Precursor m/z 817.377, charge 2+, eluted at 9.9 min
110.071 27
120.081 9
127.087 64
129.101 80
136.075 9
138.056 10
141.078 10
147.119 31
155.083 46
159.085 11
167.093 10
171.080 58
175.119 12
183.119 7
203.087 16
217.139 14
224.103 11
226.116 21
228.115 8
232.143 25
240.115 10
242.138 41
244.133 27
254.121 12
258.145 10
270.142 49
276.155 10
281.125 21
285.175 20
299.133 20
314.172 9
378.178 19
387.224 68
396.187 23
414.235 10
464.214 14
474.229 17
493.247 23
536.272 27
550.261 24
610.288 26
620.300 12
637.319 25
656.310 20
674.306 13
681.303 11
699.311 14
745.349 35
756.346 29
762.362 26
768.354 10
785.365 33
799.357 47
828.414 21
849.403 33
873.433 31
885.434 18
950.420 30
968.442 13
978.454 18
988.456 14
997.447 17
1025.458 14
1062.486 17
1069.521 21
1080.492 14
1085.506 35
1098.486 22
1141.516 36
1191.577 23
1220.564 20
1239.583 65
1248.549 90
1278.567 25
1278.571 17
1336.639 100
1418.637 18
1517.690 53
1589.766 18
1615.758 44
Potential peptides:
1. NAGIHYEPDTPYEK: almost certain, 99%
Mods: none
Formula: C73H104N18O25
Calculated monoisotopic mass: 1632.7420 Da
Explained intensity: 17%
Backbone bonds with an ion: 7 of 13
Stretches of unproven order: N1-I4, P8-D9, P11-Y12, E13-K14
Peak assignments: 110.071 = imm. H; 136.075 = imm. Y; 258.145 = y(2)-H2O+; 276.155 = y(2)+; 493.247 = b(5)+; 536.272 = y(4)+; 620.300 = y(5)-NH3+; 637.319 = y(5)+; 656.310 = b(6)+; 785.365 = b(7)+; 849.403 = y(7)+; 978.454 = y(8)+; 997.447 = b(9)+; 1080.492 = b(10)-H2O+; 1098.486 = b(10)+; 1141.516 = y(9)+; 1278.567 = y(10)+

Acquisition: Protease: trypsin.